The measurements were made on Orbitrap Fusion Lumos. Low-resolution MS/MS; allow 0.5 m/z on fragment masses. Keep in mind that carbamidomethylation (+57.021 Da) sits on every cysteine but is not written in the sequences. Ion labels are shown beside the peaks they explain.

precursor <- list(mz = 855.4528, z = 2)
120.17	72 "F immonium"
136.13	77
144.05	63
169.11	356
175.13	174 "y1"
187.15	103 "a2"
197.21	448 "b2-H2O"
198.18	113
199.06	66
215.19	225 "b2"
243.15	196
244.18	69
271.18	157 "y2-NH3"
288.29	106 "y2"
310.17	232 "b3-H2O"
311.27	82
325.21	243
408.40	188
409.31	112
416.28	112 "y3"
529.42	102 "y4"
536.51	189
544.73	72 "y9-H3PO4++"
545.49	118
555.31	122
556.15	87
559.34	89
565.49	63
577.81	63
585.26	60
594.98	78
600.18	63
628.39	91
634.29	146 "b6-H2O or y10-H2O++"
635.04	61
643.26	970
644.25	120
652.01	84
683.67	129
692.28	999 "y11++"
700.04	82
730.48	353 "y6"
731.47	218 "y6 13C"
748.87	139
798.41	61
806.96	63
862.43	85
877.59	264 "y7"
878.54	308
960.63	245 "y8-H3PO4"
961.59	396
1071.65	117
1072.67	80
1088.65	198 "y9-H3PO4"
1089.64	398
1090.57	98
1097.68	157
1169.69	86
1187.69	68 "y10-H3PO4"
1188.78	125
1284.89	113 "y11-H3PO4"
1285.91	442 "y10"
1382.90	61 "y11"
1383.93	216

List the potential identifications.
ITIPVQT[+79.9663]FSNLQIR (confidence 99%)

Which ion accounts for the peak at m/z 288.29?
m/z 288.29 = y2; the last 2 residues (IR), charge 1+.

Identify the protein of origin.
Glial fibrillary acidic protein (GFAP, P14136), residues 377 to 390.